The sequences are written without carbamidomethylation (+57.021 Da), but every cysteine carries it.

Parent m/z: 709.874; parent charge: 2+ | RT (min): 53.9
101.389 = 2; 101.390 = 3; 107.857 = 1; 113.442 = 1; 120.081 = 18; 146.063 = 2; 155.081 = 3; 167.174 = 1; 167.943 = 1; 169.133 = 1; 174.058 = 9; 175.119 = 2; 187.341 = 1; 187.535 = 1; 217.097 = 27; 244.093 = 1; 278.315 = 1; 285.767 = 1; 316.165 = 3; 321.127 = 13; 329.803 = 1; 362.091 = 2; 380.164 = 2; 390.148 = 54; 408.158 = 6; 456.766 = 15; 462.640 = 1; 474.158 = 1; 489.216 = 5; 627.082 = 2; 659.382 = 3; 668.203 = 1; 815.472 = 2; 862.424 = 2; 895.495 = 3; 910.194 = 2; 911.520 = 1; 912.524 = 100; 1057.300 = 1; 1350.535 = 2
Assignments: 175.119 -> y_1 +R; 659.382 -> y_6; 815.472 -> y_8 +GV; 912.524 -> y_9 +P; 456.766 -> y_9++; 174.058 -> b_1 +[+42.0106]-M; 321.127 -> b_2 +F; 408.158 -> b_3 +S; 895.495 -> y_9-NH3; 390.148 -> b_3-H2O; 489.216 -> b_4-H2O; 146.063 -> a_1; 380.164 -> a_3; 155.081 -> PG internal; 120.081 -> Imm-F
Best hit: [+42.0106]-MFSVPGVSGILNR 0.99
Chemical formula: C63H103N17O18S
Calculated monoisotopic mass: 1417.7388 Da
Explained intensity: 79%
Bonds covered: 7 of 12
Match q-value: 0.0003
Neutral mass: 1417.733 Da

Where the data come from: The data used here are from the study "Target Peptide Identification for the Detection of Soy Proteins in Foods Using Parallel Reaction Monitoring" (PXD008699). The origin of the sample is Glycine max. Experimental condition: material: seed (soy ingredient); extract: Tris-HCl urea DTT PVPP buffer, tryptic digest. The enzyme used for digestion was trypsin. The spectra come from Q Exactive, and fragmentation was by HCD.